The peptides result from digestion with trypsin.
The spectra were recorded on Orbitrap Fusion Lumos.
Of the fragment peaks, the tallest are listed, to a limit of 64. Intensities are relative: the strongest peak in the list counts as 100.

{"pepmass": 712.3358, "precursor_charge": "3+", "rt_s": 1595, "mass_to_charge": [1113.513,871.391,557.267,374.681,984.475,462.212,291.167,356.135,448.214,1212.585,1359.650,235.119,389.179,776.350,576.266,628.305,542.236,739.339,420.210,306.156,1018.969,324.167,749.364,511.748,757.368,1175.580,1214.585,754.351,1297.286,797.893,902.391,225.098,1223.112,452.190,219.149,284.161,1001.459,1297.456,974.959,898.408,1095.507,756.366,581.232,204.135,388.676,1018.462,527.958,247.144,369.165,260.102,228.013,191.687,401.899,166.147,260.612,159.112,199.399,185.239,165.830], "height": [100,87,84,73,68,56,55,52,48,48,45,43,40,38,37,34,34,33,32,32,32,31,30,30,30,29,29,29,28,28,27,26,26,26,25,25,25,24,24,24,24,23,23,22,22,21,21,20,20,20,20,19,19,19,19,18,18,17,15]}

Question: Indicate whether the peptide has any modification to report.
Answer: Modified: yes (dioxidation on W4).

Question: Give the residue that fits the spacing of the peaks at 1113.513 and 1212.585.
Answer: Between the peaks lies a gap of 99.072, matching valine (V), for which the residue mass is 99.068.

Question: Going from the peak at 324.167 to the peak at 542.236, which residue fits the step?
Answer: The gap is 218.069, which matches tryptophan (W) with dioxidation, residue mass 218.069.

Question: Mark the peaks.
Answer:
y2: 204.135
y3: 291.167
y4: 420.210
y5: 557.267
y6: 628.305
y7: 756.366
y8: 871.391
y9: 984.475
y10: 1113.513
y11: 1212.585
y12: 1359.650
y16++: 974.959
y17++: 1018.462
b3: 324.167
b4: 542.236
b6: 776.350
b6++: 388.676
b7++: 462.212
b8++: 511.748
b9++: 576.266
b12++: 754.351
y7-NH3: 739.339
y10-H2O: 1095.507
b3-H2O: 306.156
a2: 159.112
int(FV-CO): 219.149
int(SH): 225.098
int(PH): 235.119
int(FV): 247.144
int(HW[Dioxidation]): 356.135
int(DQAH): 452.190
y17++ 13C: 1018.969

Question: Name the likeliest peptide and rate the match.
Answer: VSHW[Dioxidation]PHFVEIDQAHESGK
Conf.: fairly high, 90%
Not ruled out: none

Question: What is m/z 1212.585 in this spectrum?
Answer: m/z 1212.585 corresponds to y11, i.e. the last 11 residues (VEIDQAHESGK), charge 1+.

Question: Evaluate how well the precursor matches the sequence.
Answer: The calculated m/z equals 712.3362; accordingly, the error equals -0.6 ppm.

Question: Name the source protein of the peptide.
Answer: YD repeat protein (Fjoh_0606, A5FMC0), residues 334 to 351.

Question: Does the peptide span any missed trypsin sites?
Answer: None were missed.